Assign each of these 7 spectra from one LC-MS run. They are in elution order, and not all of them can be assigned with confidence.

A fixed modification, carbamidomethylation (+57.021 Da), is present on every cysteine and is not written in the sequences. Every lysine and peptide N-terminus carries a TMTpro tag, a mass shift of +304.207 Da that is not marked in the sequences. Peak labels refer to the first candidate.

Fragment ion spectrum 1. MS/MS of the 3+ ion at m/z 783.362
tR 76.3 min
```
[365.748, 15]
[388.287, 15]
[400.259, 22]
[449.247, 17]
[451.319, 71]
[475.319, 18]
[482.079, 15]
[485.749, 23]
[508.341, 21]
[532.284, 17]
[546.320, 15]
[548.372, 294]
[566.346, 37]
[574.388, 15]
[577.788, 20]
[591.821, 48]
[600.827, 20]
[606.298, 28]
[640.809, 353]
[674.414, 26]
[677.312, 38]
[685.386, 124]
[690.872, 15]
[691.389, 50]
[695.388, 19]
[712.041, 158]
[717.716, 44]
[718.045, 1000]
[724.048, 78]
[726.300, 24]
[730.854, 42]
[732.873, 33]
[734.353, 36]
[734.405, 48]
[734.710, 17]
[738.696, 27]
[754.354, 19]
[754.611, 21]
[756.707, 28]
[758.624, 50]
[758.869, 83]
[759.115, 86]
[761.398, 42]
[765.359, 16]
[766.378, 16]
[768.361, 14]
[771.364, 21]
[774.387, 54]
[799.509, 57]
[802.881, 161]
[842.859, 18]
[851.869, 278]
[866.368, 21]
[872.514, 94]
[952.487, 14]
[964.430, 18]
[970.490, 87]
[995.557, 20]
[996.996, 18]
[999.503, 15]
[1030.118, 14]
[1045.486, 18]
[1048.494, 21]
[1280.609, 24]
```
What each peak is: {"451.32": "y(1)", "548.37": "y(2)", "970.49": "y(6)", "485.75": "y(6)++", "726.30": "y(10)++", "475.32": "b(2)", "574.39": "b(3)", "365.75": "b(4)++", "449.25": "b(5)++", "577.79": "b(7)++", "606.30": "b(8)++", "674.41": "y(4)-H3PO4", "872.51": "y(6)-H3PO4", "952.49": "y(6)-H2O", "677.31": "y(10)-H3PO4++", "799.51": "b(5)-H3PO4", "400.26": "b(5)-H3PO4++", "1280.61": "b(9)-H3PO4", "640.81": "b(9)-H3PO4++", "851.87": "b(13)-H3PO4++"}
Matches:
1) GIVRS(+79.97)PCGS(+79.97)PTGS(+79.97)PK, 95%
Modifications: phosphorylation on S5, phosphorylation on S9 and phosphorylation on S13

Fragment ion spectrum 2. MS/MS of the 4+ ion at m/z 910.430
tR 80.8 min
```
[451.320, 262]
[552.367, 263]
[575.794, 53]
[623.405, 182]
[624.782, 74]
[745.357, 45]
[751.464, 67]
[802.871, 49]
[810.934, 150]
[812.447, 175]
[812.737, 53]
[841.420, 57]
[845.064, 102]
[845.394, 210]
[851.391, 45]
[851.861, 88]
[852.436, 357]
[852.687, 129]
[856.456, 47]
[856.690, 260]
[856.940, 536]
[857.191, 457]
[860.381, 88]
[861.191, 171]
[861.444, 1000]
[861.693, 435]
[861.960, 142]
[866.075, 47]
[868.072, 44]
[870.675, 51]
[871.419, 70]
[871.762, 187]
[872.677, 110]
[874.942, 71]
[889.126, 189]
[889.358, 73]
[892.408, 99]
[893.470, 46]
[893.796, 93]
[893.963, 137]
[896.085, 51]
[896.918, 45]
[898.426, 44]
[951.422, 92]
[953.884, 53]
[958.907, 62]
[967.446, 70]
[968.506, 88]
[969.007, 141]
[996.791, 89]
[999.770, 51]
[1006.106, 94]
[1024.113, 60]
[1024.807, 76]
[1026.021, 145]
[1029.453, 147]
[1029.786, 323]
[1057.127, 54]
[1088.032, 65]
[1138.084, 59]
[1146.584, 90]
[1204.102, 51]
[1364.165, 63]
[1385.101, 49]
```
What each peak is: {"451.32": "y(1)", "552.37": "y(2)", "623.41": "y(3)", "751.46": "y(4)", "810.93": "y(12)++", "968.51": "y(15)++", "1026.02": "y(16)++", "1146.58": "y(18)++", "1204.10": "y(19)++", "851.86": "b(11)++", "958.91": "b(13)++", "1029.45": "b(24)+++", "1138.08": "y(18)-NH3++", "624.78": "b(8)-H3PO4++", "745.36": "b(10)-H3PO4++", "802.87": "b(11)-H3PO4++", "860.38": "b(12)-H3PO4++", "1385.10": "b(21)-NH3++", "969.01": "y(15)++ 13C", "1029.79": "b(24)+++ 13C"}
Matches:
1) SRTS(+79.97)S(+79.97)FTDQLDDVTPNRENASTQATK via the M+1 peak, 20%
2) S(+79.97)RTSS(+79.97)FTDQLDDVTPNRENASTQATK via the M+1 peak, 10%
3) S(+79.97)RTS(+79.97)SFTDQLDDVTPNRENASTQATK via the M+1 peak, 10%
4) SRTS(+79.97)SFT(+79.97)DQLDDVTPNRENASTQATK via the M+1 peak, 10%
Same sequence; the site is what is uncertain.

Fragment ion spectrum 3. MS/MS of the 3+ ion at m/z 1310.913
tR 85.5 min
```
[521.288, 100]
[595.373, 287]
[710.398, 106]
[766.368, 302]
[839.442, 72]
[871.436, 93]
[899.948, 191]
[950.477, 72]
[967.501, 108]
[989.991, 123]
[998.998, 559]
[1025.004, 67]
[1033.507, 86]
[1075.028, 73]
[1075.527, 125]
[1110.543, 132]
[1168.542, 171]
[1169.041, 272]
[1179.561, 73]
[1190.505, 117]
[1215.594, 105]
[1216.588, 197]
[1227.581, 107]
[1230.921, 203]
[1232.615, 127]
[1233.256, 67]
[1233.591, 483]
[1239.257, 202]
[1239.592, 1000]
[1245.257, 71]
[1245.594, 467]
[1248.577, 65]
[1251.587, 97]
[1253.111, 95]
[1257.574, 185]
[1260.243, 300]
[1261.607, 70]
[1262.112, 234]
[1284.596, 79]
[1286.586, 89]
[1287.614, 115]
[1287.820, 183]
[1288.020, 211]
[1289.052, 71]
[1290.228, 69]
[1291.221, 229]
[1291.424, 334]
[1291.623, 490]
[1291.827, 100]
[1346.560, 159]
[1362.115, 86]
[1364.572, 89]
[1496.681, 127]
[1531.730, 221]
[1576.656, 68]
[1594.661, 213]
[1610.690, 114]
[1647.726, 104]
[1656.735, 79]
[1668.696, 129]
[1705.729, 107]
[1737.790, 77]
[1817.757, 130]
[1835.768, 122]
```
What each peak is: {"595.37": "y(3)", "710.40": "y(4)", "839.44": "y(5)", "967.50": "y(6)", "1232.62": "y(8)", "1531.73": "y(11)", "766.37": "y(11)++", "871.44": "y(13)++", "899.95": "y(14)++", "950.48": "y(15)++", "999.00": "y(16)++", "1168.54": "y(19)++", "521.29": "b(2)", "1594.66": "b(12)", "1215.59": "y(8)-NH3", "989.99": "y(16)-H2O++", "1033.51": "y(17)-H3PO4++", "1110.54": "b(8)-H3PO4", "1190.51": "b(8)-H2O", "1284.60": "b(10)-H3PO4", "1364.57": "b(10)-H2O", "1496.68": "b(12)-H3PO4", "1576.66": "b(12)-H2O", "1835.77": "b(15)-H3PO4", "1169.04": "y(19)++ 13C", "1216.59": "y(8)-NH3 13C"}
Matches:
1) TDSFS(+79.97)NTASSPDATS(+79.97)PTGPLPSDQHQEDSGK via the M+1 peak, 50%
2) TDS(+79.97)FSNTASSPDATS(+79.97)PTGPLPSDQHQEDSGK via the M+1 peak, 25%
3) TDSFSNT(+79.97)ASSPDATS(+79.97)PTGPLPSDQHQEDSGK via the M+1 peak, 5%
4) T(+79.97)DSFSNTASSPDATS(+79.97)PTGPLPSDQHQEDSGK via the M+1 peak, 5%
Same sequence; the site is what is uncertain.

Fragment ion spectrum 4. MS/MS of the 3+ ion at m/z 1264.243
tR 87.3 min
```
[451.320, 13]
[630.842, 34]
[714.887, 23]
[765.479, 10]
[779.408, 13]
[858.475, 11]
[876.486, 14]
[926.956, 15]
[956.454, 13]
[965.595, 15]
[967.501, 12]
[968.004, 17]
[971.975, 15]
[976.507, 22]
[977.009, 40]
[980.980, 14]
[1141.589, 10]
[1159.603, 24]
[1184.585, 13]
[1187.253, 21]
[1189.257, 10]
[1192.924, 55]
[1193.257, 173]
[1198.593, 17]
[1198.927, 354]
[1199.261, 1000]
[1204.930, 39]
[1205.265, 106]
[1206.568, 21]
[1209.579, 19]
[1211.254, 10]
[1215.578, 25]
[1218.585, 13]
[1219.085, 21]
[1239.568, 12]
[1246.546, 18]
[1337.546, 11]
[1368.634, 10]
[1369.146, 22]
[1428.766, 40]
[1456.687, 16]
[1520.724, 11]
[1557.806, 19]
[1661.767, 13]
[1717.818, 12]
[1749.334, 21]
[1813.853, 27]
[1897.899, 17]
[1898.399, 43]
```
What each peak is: {"451.32": "y(1)", "765.48": "y(4)", "965.60": "y(6)", "976.51": "y(14)++", "956.45": "b(5)", "1337.55": "b(8)", "967.50": "y(14)-H2O++", "1218.59": "y(18)-NH3++", "858.48": "b(5)-H3PO4", "1239.57": "b(8)-H3PO4", "968.00": "y(14)-H2O++ 13C", "977.01": "y(14)++ 13C", "1219.09": "y(18)-NH3++ 13C"}
Matches:
1) NVRS(+79.97)DVS(+79.97)DQEEDEESERCPVSINLSK via the M+1 peak, 20%
2) NVRS(+79.97)DVSDQEEDEES(+79.97)ERCPVSINLSK via the M+1 peak, 20%
3) NVRSDVS(+79.97)DQEEDEES(+79.97)ERCPVSINLSK via the M+1 peak, 10%
Same sequence; the site is what is uncertain.

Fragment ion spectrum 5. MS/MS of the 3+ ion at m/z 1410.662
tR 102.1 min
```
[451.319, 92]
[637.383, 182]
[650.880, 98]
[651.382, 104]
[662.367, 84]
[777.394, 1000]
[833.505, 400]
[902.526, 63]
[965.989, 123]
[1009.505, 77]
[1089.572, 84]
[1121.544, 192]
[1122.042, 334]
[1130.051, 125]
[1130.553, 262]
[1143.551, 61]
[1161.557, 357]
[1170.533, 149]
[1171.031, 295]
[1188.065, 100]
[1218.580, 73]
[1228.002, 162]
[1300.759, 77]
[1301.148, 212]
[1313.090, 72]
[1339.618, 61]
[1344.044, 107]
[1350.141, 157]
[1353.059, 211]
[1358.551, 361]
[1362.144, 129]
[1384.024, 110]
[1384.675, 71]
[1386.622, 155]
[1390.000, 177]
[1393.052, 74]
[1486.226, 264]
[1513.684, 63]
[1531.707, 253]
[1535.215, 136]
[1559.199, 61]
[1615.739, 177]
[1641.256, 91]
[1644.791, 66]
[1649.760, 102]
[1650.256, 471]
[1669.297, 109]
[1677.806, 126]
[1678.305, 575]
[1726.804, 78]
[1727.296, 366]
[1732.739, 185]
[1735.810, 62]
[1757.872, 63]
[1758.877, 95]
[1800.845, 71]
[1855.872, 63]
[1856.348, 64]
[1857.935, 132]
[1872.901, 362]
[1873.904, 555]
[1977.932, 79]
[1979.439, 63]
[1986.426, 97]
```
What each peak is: {"451.32": "y(1)", "637.38": "y(3)", "833.51": "y(5)", "1350.14": "y(20)++", "1535.22": "y(24)++", "1650.26": "y(26)++", "1727.30": "y(28)++", "662.37": "b(3)", "777.39": "b(4)", "1161.56": "b(8)", "1218.58": "b(9)", "1531.71": "b(12)", "1644.79": "b(13)", "1757.87": "b(14)", "1872.90": "b(15)", "1559.20": "b(25)++", "1615.74": "b(26)++", "902.53": "y(6)-H3PO4", "1300.76": "y(9)-H3PO4", "650.88": "y(9)-H3PO4++", "1130.55": "y(17)-H3PO4++", "1170.53": "y(17)-H2O++", "1171.03": "y(17)-NH3++", "1188.07": "y(18)-H3PO4++", "1301.15": "y(20)-H3PO4++", "1486.23": "y(24)-H3PO4++", "1641.26": "y(26)-H2O++", "1678.31": "y(28)-H3PO4++", "1735.81": "y(29)-H3PO4++", "1143.55": "b(8)-H2O", "1513.68": "b(12)-H2O", "651.38": "y(9)-H3PO4++ 13C", "1758.88": "b(14) 13C", "1873.90": "b(15) 13C"}
Matches:
1) VEEDGPTEGPTDILDQNSPQ(+0.98)CEDREIS(+79.97)PVGEK, 45%
2) VEEDGPTEGPTDILDQN(+0.98)SPQCEDREIS(+79.97)PVGEK, 20%
3) VEEDGPTEGPTDILDQNSPQCEDREIS(+79.97)PVGEK via the M+1 peak, 15%
4) VEEDGPTEGPTDILDQ(+0.98)NSPQCEDREIS(+79.97)PVGEK, 10%
The 1 Da shift has two readings: isotope or deamidation.

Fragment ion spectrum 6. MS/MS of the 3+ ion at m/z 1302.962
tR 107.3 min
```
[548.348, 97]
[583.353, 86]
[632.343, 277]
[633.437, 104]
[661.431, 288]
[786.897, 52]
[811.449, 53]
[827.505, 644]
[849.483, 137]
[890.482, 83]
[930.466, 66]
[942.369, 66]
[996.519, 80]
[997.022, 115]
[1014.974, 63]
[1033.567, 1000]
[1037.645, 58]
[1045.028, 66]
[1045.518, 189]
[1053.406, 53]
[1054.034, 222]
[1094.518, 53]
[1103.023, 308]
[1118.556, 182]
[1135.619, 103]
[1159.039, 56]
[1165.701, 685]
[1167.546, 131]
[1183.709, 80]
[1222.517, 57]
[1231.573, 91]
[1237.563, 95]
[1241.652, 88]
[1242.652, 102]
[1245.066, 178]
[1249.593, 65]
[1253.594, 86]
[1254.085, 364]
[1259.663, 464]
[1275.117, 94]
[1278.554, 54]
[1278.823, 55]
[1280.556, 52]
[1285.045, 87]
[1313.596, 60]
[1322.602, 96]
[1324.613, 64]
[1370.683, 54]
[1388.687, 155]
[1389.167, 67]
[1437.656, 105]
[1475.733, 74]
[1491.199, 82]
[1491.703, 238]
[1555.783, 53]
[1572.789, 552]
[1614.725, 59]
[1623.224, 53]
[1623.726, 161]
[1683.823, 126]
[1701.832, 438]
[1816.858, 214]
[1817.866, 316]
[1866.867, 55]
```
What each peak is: {"849.48": "y(7)", "1033.57": "y(9)", "1259.66": "y(11)", "1475.73": "y(13)", "1572.79": "y(14)", "786.90": "y(14)++", "1701.83": "y(15)", "1816.86": "y(16)", "1014.97": "y(18)++", "1491.20": "y(27)++", "1623.22": "y(29)++", "548.35": "b(2)", "661.43": "b(3)", "1135.62": "b(7)", "632.34": "b(8)++", "1045.52": "b(16)++", "1103.02": "b(17)++", "1167.55": "b(18)++", "1241.65": "y(11)-H2O", "1370.68": "y(12)-H2O", "1683.82": "y(15)-H2O", "1313.60": "y(24)-NH3++", "827.51": "b(5)-H3PO4", "1037.65": "b(7)-H3PO4", "1165.70": "b(8)-H3PO4", "583.35": "b(8)-H3PO4++", "811.45": "b(12)-H3PO4++", "890.48": "b(14)-H3PO4++", "930.47": "b(14)-H2O++", "996.52": "b(16)-H3PO4++", "1054.03": "b(17)-H3PO4++", "1094.52": "b(17)-NH3++", "1118.56": "b(18)-H3PO4++", "1159.04": "b(18)-NH3++", "1275.12": "b(21)-H3PO4++", "633.44": "a(3)", "997.02": "b(16)-H3PO4++ 13C", "1242.65": "y(11)-H2O 13C", "1491.70": "y(27)++ 13C", "1623.73": "y(29)++ 13C", "1817.87": "y(16) 13C"}
Matches:
1) SRIPS(+79.97)PLQPETEGTPDDEPSEPEPSPSTLIYR via the M+1 peak, 90%
Modifications: phosphorylation on S5

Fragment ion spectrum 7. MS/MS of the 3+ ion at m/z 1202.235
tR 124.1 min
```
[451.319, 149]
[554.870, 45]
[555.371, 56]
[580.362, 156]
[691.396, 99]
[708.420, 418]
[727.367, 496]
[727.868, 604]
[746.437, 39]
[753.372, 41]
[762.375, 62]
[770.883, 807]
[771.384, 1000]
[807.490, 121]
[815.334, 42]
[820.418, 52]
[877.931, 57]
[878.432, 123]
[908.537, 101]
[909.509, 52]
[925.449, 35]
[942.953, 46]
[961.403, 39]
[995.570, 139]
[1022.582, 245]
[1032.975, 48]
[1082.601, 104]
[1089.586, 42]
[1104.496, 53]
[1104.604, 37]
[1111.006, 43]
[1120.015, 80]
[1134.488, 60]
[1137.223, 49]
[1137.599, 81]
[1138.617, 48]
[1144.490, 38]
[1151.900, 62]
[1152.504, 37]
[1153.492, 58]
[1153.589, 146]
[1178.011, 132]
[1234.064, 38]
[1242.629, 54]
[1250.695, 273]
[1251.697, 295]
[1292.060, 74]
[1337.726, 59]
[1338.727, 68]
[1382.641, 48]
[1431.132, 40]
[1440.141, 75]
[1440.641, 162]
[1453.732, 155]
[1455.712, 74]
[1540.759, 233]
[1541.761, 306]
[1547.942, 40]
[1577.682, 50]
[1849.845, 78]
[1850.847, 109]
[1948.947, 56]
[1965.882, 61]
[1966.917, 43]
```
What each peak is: {"451.32": "y(1)", "580.36": "y(2)", "708.42": "y(3)", "807.49": "y(4)", "908.54": "y(5)", "995.57": "y(6)", "1082.60": "y(7)", "1242.63": "y(8)", "1453.73": "y(10)", "727.37": "y(10)++", "1540.76": "y(11)", "770.88": "y(11)++", "820.42": "y(12)++", "877.93": "y(13)++", "746.44": "b(4)", "1022.58": "b(6)", "1250.70": "b(8)", "1337.73": "b(9)", "1849.85": "b(13)", "691.40": "y(3)-NH3", "762.38": "y(11)-NH3++", "1966.92": "y(15)-H2O", "727.87": "y(10)++ 13C", "771.38": "y(11)++ 13C", "878.43": "y(13)++ 13C", "1251.70": "b(8) 13C", "1338.73": "b(9) 13C", "1541.76": "y(11) 13C", "1850.85": "b(13) 13C"}
Matches:
1) AIQEYIDLSS(+79.97)DTEDVSPNCSSTVQEK via the M+1 peak, 60%
2) AIQEYIDLSSDT(+79.97)EDVSPNCSSTVQEK via the M+1 peak, 25%
3) AIQEYIDLSSDTEDVS(+79.97)PNCSSTVQEK via the M+1 peak, 10%
Same sequence; the site is what is uncertain.

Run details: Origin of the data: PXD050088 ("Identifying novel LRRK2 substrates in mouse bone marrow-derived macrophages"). The sample was taken from Mus musculus. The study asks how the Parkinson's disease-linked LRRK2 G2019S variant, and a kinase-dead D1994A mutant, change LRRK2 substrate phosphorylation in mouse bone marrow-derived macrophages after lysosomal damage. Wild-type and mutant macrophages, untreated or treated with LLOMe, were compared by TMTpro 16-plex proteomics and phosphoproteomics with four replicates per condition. Sample conditions: material: bone marrow-derived macrophages. The peptides result from digestion with trypsin. Setup: Orbitrap Eclipse, CID.